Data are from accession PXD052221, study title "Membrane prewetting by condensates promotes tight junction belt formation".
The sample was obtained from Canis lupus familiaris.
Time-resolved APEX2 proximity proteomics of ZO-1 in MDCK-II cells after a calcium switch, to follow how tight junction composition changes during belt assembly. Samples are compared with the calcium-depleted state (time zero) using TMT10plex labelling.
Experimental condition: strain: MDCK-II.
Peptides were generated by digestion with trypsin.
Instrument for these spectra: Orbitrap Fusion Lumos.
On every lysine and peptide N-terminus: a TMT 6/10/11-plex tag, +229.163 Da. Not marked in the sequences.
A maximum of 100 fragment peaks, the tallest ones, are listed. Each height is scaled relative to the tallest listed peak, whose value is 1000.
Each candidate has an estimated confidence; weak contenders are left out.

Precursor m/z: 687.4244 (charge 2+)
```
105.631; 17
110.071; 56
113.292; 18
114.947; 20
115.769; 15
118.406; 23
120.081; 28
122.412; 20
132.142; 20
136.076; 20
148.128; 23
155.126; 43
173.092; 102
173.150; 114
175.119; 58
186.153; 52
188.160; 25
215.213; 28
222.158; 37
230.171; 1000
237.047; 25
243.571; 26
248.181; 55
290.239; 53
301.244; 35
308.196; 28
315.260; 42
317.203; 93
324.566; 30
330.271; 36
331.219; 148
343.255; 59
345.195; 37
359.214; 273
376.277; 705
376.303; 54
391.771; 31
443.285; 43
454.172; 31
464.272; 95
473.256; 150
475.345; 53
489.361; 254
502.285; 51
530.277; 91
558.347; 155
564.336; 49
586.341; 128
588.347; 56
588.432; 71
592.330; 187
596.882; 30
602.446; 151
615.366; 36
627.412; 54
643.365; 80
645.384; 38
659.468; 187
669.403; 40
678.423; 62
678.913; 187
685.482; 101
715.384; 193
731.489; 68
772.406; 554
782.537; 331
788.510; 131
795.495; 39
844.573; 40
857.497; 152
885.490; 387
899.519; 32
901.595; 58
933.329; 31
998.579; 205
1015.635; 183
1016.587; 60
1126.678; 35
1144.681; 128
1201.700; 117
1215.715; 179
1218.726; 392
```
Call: ENLEGIIK, very high
Modified residues: only the fixed ones
Calculated monoisotopic mass: 1372.8332 Da
Precursor mass error: +0.8 ppm
Bond coverage: 7 of 7
Neutral mass: 1372.834 Da
Residues whose order the peaks leave open: none
Fragment ions:
376.277 y(1)
489.361 y(2)
602.446 y(3)
659.468 y(4)
788.510 y(5)
901.595 y(6)
1015.635 y(7)
359.214 b(1)
473.256 b(2)
586.341 b(3)
715.384 b(4)
772.406 b(5)
885.490 b(6)
998.579 b(7)
331.219 a(1)
558.347 a(3)
857.497 a(6)
678.423 parent-H2O++
678.913 parent-NH3++
230.171 tag ion